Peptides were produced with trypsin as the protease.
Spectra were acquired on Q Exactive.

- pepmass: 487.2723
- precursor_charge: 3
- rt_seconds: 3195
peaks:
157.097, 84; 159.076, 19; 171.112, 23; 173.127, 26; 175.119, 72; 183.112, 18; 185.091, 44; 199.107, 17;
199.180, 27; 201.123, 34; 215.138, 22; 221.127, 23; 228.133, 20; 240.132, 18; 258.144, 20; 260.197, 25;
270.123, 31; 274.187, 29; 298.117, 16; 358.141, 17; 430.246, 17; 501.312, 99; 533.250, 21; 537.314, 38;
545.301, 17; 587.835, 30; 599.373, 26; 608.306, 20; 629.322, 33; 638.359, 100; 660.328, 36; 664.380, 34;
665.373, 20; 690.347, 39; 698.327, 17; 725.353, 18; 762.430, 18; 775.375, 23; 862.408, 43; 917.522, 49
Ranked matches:
  SPTTRPGVYGGIVR: 99%
Molecular formula: C64H106N20O19 | Share of listed intensity explained: 51%
Annotated peaks: 157.097 -> a2, 171.112 -> int GI, 175.119 -> y1, 185.091 -> b2, 199.107 -> int PT, 228.133 -> int GGI, 258.144 -> a3, 274.187 -> y2, 501.312 -> y5, 537.314 -> y10^2, 587.835 -> y11^2, 638.359 -> y12^2, 664.380 -> y6, 917.522 -> y9